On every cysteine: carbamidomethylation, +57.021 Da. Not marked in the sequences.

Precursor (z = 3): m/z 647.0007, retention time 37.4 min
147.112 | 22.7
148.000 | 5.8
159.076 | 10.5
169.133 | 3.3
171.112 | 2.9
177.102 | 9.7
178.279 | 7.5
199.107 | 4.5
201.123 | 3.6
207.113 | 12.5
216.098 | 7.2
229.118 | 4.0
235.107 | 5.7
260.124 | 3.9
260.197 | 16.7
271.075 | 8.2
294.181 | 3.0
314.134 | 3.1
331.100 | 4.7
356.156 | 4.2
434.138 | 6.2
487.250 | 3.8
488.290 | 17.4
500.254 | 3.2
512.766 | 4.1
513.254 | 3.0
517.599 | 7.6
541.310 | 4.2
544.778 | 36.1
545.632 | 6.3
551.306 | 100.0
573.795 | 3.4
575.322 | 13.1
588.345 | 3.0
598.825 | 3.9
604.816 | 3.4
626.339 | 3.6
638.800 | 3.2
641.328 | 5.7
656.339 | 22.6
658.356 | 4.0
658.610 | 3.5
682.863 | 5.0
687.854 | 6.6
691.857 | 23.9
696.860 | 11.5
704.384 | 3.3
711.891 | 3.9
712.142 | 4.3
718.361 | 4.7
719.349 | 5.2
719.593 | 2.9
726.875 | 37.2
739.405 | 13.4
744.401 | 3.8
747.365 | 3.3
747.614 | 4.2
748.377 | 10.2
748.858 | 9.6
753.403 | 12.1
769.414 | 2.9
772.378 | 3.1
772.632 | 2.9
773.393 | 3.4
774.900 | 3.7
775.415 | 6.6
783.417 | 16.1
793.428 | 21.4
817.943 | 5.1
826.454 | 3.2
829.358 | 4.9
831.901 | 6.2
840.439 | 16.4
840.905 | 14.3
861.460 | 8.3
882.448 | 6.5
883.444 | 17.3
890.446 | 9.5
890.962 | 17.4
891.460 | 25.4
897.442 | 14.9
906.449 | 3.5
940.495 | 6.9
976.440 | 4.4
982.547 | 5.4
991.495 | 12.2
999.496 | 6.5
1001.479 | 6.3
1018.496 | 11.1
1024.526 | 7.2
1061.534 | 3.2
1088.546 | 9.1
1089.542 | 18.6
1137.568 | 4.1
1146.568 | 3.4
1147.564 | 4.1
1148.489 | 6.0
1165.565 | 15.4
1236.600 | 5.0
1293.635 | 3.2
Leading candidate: SATNLGRQGNFFASPMLK
Conf.: 99%
Close rivals: none
Mods: none | Bond coverage: 11 of 17 | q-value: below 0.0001 | From protein: Rac GTPase-activating protein 1 (RACGAP1, Q9H0H5) | Measured neutral mass: 1937.980 Da | Residues the ladder does not order: S1-A2, G6-N10, P15-M16
What each peak is: 147.112 (y1) | 159.076 (b2) | 260.124 (b3) | 260.197 (y2) | 356.156 (b4-H2O) | 487.250 (b5) | 488.290 (y4) | 500.254 (b10^2) | 575.322 (y5) | 641.328 (prec-NH3^3) | 718.361 (y13-NH3^2) | 726.875 (y13^2) | 774.900 (y14-NH3^2) | 775.415 (y7-H2O) | 783.417 (y14^2) | 793.428 (y7) | 840.439 (y15^2) | 882.448 (y16-NH3^2) | 890.962 (y16^2) | 891.460 (y16^2 iso1) | 940.495 (y8) | 999.496 (b10) | 1146.568 (b11) | 1147.564 (b11 iso1) | 1293.635 (b12)

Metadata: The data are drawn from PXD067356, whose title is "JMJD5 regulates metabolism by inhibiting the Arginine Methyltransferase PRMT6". The study's record names Homo sapiens and Mus musculus. PAC digest on HILIC beads (KingFisher) with trypsin; nanoLC on 25 cm Aurora C18 column, 70 min gradient; Orbitrap Fusion Lumos, DIA mode (45 windows). Proteins were subjected to digestion with trypsin. Acquisition details: instrument Orbitrap Fusion Lumos, fragmentation HCD.